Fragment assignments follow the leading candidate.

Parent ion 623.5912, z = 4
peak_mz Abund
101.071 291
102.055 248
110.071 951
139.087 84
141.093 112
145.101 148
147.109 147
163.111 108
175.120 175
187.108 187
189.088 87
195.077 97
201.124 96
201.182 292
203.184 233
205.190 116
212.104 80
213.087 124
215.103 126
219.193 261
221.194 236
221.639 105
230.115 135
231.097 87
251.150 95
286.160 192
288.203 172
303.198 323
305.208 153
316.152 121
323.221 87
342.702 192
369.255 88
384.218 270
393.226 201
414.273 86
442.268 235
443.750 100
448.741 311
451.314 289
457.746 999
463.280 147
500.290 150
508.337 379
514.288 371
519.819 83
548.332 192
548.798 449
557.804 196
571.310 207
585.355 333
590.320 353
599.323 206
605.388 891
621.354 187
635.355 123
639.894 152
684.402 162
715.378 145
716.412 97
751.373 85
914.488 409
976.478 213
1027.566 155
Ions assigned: 457.746 = b5++, 110.071 = imm(H), 605.388 = y3+, 548.798 = b7-H2O++, 914.488 = b5+, 508.337 = y2+, 514.288 = b6++, 303.198 = y3++, 448.741 = b5-H2O++, 101.071 = imm(Q), 451.314 = y1+, 384.218 = b4-H2O++, 102.055 = imm(E), 442.268 = b1+, 571.310 = b2+, 599.323 = b8-H2O++, 393.226 = b4++, 557.804 = b7++, 286.160 = b2++, 342.702 = b3++, 187.108 = VD-CO internal, 684.402 = b3+, 1027.566 = b6+, 715.378 = b10++, 230.115 = TQ internal, 215.103 = VD internal, 213.087 = TE-H2O internal, 316.152 = TVD internal, 221.639 = b1++, 716.412 = y4-NH3+, 201.124 = IS internal, 189.088 = ST internal, 231.097 = TE internal, 414.273 = a1+, 212.104 = TQ-H2O internal
Peptide: (+304.21)-HELTEISTVDVETQPGK(+304.21), probability 99%
Error: -2.8 ppm | Intensity explained: 67% | From protein: AHNAK nucleoprotein (AHNAK, A0A452EQJ4) | Protein's organism: Capra hircus | Observed mass: 2490.336 Da | Residues the ladder does not order: T8-D10, V11-Q14

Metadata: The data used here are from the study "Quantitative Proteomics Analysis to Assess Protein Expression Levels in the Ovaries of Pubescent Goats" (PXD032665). Sample organism: Capra hircus. Sample conditions: strain: Anhui white goat; material: ovary; itraq mix: prepubertal and pubertal ovaries. Proteins were digested with trypsin. The spectra were recorded on Q Exactive HF.